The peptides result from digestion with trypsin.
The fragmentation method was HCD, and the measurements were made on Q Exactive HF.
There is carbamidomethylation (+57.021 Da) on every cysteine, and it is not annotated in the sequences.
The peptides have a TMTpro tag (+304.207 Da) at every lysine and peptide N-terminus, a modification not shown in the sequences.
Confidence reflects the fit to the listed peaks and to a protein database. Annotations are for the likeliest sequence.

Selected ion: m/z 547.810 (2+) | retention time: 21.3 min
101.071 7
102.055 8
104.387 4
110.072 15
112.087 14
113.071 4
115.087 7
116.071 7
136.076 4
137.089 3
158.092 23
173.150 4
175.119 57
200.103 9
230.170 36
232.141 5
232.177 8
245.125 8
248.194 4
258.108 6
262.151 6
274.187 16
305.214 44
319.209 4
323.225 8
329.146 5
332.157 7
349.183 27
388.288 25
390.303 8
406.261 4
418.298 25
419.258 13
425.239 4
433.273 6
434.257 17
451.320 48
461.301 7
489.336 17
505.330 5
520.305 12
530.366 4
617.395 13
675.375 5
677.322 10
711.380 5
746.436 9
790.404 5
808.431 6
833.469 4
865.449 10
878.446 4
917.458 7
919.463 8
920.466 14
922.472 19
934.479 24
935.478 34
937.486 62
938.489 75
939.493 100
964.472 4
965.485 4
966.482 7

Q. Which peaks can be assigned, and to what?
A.
mz,ion
101.071,imm(Q)
102.055,imm(E)
112.087,imm(R-NH3)
158.092,y1-NH3
175.119,y1
245.125,y2-NH3
262.151,y2
305.214,cleaved tag
329.146,int AQE
332.157,y3-NH3
349.183,y3
390.303,a1
418.298,b1
489.336,b2
617.395,b3
677.322,y6
746.436,b4
833.469,b5

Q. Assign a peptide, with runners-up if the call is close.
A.
#1 LAQESSR [0.99]

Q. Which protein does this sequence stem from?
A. Histone H2B.8 (At3g53650, Q9LFF6), residues 87 to 93; the same sequence is also encoded elsewhere (other genes: 5).

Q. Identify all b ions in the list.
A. b1, b2, b3, b4 and b5.